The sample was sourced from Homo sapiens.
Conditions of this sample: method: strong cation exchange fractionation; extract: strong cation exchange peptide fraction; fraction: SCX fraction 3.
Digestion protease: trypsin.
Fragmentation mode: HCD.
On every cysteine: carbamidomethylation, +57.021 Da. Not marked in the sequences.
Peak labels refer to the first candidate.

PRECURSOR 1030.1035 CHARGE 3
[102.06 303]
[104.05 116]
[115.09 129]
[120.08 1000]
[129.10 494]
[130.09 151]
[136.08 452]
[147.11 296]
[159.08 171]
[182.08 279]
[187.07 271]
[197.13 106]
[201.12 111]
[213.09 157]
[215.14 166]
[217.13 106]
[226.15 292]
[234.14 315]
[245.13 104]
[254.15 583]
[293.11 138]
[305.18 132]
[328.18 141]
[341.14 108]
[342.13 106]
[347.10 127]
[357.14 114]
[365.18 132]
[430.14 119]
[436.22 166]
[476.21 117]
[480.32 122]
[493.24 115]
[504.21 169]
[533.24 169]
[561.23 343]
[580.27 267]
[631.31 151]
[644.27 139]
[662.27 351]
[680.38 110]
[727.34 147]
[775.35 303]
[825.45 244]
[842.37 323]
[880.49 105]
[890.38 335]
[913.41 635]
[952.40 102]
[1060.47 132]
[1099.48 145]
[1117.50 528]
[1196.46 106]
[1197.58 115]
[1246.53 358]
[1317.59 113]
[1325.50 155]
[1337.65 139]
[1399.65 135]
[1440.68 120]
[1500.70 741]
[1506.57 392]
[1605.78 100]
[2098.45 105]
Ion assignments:
- y1+ +K, 147.11
- y2+ +S, 234.14
- y3+ +M, 365.18
- y4+ +Q, 493.24
- y5+ +S, 580.27
- y6+ +F, 727.34
- y7+ +D, 842.37
- y8+ +A, 913.41
- y9+ +F, 1060.47
- y10+ +G, 1117.50
- y11+ +E, 1246.53
- b4+, 357.14
- b5+ +F, 504.21
- b6+ +G, 561.23
- b7+ +T, 662.27
- b8+ +L, 775.35
- b9+ +D, 890.38
- y1-H2O+, 129.10
- y1-NH3+, 130.09
- y4-NH3+, 476.21
- y10-H2O+, 1099.48
- b7-H2O+, 644.27
- int(GT), 159.08
- int(EG), 187.07
- int(TL-H2O), 197.13
- int(DP), 213.09
- int(TL), 215.14
- int(PF-CO), 217.13
- int(PF), 245.13
- int(PFGTLD), 631.31
- imm. E, 102.06
- imm. M, 104.05
- imm. F, 120.08
Putative peptide: GSDPFGTLDPFGSGSFN[Deamidated]SAEGFADFSQMSK [50%] / GSDPFGTLDPFGSGSFNSAEGFADFSQMSK with an M+1 precursor [40%]